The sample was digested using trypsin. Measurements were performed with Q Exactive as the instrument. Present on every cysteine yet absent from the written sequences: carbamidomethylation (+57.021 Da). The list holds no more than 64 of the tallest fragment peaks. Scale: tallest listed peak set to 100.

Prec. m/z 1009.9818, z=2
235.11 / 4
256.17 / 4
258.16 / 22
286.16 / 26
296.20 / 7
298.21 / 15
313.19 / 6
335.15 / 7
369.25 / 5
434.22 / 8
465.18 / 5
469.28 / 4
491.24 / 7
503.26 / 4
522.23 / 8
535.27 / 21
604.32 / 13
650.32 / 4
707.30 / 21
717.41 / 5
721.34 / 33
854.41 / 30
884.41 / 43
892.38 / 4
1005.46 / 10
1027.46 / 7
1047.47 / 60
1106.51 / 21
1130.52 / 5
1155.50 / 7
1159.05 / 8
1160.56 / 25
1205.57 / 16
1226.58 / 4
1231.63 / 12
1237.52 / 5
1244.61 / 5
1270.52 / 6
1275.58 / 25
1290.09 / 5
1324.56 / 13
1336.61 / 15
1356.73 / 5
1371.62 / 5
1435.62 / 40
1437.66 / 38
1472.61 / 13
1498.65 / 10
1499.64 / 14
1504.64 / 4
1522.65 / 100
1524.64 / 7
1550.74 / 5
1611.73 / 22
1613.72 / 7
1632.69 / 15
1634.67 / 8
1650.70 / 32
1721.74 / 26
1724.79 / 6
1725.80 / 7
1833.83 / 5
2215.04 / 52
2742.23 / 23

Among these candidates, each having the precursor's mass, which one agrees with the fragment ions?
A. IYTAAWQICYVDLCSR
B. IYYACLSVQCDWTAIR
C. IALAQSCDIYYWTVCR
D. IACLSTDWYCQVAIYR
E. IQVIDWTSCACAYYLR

Best fit: C
b and y ions with a match: 1 for A, 0 for B, 14 for C, 1 for D and 0 for E.

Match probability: 99%
Peak identities: 335.15 is y2 | 434.22 is y3 | 535.27 is y4 | 721.34 is y5 | 884.41 is y6 | 1047.47 is y7 | 1160.56 is y8 | 1275.58 is y9 | 1435.62 is y10 | 1522.65 is y11 | 1650.70 is y12 | 1721.74 is y13 | 298.21 is b3 | 369.25 is b4 | 1504.64 is y11-H2O | 1632.69 is y12-H2O | 256.17 is internal ALA | 313.19 is internal LAQ
Looks chimeric with: VWYDFTPANAHLIVEDEGDGFKDMEK [z=3] - 286.16 is b2 | 522.23 is y4 | 650.32 is y5 | 854.41 is y7 | 1155.50 is y10 | 1270.52 is y11 | 1498.65 is y13 | 1611.73 is y14 | 2215.04 is y20